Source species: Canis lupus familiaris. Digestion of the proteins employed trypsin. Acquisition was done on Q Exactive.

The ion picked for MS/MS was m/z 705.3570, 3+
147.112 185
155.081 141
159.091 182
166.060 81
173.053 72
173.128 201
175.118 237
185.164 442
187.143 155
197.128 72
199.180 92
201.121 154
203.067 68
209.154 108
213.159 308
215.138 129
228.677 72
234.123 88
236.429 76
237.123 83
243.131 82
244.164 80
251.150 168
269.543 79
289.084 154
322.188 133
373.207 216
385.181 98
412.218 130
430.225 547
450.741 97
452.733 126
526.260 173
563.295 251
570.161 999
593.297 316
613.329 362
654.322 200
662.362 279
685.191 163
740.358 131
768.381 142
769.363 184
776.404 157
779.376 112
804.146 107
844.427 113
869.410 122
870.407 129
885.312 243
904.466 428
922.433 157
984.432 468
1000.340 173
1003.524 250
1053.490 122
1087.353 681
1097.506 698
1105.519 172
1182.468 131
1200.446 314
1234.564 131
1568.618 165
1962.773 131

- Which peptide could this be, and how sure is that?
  {"IHPGGTVNQILDEFYGPEK": "99%"}

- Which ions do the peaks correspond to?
  y(1) (147.112), y(3) (373.207), y(4) (430.225), y(5) (593.297), y(6) (740.358), y(7) (869.410), y(8) (984.432), y(9) (1097.506), b(2) (251.150), b(6) (563.295), b(7) (662.362), b(8) (776.404), b(9) (904.466), b(9)(2+) (452.733), y(4)-18 (412.218), PGGTVN internal (526.260), y(7)+i (870.407)